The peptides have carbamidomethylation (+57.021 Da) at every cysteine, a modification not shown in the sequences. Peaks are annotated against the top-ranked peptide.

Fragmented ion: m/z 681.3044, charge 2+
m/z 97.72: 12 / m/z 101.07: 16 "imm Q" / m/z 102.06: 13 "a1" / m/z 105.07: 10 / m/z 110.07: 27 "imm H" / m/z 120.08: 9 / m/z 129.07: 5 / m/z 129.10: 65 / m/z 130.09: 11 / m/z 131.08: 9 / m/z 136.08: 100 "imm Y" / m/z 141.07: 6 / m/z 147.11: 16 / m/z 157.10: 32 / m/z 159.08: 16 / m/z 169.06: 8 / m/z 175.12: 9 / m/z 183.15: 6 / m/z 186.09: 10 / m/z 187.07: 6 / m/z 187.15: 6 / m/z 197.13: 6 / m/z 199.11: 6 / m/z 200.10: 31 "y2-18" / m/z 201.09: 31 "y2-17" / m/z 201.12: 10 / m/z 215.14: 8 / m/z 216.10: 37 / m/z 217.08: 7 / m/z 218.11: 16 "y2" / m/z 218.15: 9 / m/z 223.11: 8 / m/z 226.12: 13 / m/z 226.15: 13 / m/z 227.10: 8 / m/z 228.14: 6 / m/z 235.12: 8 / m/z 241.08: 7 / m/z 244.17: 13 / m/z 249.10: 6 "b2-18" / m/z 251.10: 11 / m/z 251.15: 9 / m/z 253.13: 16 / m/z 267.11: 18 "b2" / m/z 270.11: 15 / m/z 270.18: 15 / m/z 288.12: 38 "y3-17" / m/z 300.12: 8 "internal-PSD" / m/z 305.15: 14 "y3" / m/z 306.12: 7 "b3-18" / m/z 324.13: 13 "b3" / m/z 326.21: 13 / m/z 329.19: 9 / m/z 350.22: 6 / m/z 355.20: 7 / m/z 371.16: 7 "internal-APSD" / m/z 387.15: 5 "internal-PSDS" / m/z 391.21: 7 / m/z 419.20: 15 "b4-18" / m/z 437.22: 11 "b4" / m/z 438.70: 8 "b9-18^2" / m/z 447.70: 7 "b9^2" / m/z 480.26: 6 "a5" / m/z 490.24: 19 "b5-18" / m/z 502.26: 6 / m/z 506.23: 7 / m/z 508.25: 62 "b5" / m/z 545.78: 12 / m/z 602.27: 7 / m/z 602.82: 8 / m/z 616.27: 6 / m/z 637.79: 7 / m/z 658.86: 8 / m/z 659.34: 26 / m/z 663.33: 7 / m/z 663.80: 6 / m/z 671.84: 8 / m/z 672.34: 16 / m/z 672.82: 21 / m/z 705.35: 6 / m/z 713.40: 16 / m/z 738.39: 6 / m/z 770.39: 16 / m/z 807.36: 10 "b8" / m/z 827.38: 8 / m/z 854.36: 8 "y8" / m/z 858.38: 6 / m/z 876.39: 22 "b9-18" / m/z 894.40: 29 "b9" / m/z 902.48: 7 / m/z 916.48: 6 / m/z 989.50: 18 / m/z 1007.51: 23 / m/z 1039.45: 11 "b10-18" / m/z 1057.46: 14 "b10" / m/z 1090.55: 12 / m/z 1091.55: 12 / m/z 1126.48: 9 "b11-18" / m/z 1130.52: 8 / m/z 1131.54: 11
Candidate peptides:
#1 EHGLAPSDSYSQA (99%)
Molecular formula: C57H84N16O23
Share of listed intensity explained: 42%
Cleavages seen: 8 of 12
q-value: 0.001
Cleavage: one end was not made by the enzyme
Order not fixed by the main ion series: E1-H2, P6-D8, Q12-A13

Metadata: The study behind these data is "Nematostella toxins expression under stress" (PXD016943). The sample is from Nematostella vectensis. Conditions of this sample: material: whole polyps (3 females pooled); strain: North Carolina population; treatment: control (20 °C, normal conditions). Proteolysis: trypsin. Instrument used: Q Exactive. Fragmentation used: HCD.